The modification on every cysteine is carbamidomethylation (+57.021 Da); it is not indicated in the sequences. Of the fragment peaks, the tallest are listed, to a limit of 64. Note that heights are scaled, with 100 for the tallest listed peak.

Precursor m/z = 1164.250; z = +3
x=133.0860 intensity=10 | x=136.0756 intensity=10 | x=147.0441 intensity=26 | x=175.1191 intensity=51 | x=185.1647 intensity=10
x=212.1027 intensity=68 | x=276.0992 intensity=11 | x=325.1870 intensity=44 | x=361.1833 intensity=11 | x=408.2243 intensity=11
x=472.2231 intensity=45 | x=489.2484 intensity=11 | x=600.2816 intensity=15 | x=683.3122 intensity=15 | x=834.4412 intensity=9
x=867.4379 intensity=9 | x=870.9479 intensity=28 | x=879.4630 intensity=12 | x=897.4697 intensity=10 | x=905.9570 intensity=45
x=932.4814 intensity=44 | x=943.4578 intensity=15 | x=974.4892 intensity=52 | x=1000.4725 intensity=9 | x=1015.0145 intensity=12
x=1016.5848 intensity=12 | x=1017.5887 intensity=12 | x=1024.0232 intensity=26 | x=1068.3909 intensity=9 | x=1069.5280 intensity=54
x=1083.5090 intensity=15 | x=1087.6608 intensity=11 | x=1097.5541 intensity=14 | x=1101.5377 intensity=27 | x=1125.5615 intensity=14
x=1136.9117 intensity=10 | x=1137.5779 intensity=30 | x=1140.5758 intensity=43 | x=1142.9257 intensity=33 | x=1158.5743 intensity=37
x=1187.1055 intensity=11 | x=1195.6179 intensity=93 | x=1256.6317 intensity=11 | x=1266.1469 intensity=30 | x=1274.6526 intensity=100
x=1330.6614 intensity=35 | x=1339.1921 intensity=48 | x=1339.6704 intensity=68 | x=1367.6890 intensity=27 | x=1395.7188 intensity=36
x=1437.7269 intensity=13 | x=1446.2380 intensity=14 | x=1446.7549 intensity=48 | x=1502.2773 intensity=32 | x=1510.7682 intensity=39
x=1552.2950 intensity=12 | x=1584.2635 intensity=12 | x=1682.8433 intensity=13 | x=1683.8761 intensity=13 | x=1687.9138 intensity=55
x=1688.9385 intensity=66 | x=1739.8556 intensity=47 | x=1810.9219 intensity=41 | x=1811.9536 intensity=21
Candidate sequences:
  PNLM[Oxidation]QTLEGTPVFVHAGPFANIAHGNSSIIADR (secure, 99%)
Modified residues: oxidation on M4
Elemental formula: C154H240N44O47S
Theoretical neutral mass: 3489.7463 Da
Backbone bonds with an ion: 21 of 32
Protein match: C-1-tetrahydrofolate synthase, cytoplasmic (MTHFD1, P11586)
Precursor neutral mass: 3489.728 Da
Fragment matches:
mz,ion
175.12,y1
361.18,y3
932.48,y9
1069.53,y10
1140.58,y11
1367.69,y13
1682.84,y16
1739.86,y17
1810.92,y18
905.96,y18(2+)
974.49,y19(2+)
1024.02,y20(2+)
1097.55,y21(2+)
1195.62,y23(2+)
1274.65,y25(2+)
1339.19,y26(2+)
1395.72,y27(2+)
1446.24,y28(2+)
212.10,b2
325.19,b3
472.22,b4
600.28,b5
943.46,b8
1000.47,b9
1101.54,b10
1015.01,y20-H2O(2+)
1187.11,y23-NH3(2+)
1266.15,y25-NH3(2+)
1330.66,y26-NH3(2+)
1437.73,y28-NH3(2+)
408.22,b4-CH4SO
683.31,b6-H2O
1083.51,b10-H2O
867.44,b16-H2O(2+)
1142.93,prec-CH4SO(3+)
1158.57,prec-NH3(3+)
276.10,internal M[Oxidation]Q

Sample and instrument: In terms of species, the sample is from Homo sapiens. Recorded for this sample: run type: fraction series; strain: HEK293; material: cells; dose: 250 µg peptide; fraction: 05. enzyme=trypsin. Fragmentation mode: HCD.